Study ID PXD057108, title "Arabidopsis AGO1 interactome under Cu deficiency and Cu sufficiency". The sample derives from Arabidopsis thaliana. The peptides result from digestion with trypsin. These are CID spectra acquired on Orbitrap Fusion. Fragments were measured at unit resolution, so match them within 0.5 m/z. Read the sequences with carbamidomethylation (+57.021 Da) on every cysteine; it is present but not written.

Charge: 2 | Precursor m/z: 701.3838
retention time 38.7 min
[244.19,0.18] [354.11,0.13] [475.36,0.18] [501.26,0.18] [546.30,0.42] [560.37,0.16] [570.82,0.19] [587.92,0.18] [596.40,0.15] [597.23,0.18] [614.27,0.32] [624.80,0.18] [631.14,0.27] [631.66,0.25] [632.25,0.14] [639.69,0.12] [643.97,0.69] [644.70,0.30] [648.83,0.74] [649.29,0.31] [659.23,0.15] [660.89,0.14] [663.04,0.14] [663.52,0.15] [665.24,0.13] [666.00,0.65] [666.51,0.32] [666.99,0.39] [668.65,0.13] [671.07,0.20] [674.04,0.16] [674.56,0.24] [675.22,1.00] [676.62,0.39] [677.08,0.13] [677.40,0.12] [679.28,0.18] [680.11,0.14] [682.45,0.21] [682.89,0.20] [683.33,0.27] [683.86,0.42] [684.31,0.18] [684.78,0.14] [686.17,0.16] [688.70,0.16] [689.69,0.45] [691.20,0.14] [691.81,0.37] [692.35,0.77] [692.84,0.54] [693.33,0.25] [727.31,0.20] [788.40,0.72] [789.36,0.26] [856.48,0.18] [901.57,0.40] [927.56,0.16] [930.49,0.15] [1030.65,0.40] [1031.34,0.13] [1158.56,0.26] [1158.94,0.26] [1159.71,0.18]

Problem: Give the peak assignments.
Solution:
* 475.36 = y4
* 546.30 = y5
* 675.22 = y6
* 788.40 = y7
* 901.57 = y8
* 1030.65 = y9
* 1158.56 = y10
* 643.97 = y11^2+
* 244.19 = b2
* 501.26 = b4
* 614.27 = b5
* 727.31 = b6
* 856.48 = b7
* 927.56 = b8
* 354.11 = b3-H2O
* 596.40 = b5-H2O
* 597.23 = b5-NH3
* 692.35 = precursor-H2O^2+
* 789.36 = y7 isotope

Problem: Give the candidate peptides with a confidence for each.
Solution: DKQEILEAQLSK
How sure: 99%
Competing matches: nothing close

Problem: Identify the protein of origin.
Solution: (thale cress) hypothetical protein (AT9943_LOCUS9821, A0A7G2EET5), residues 262 to 273; it is shared, with other genes numbering 5.

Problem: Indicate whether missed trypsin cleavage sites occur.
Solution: 1 left uncut: after K2.

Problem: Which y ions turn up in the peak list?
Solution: y4, y5, y6, y7, y8, y9, y10 and y11.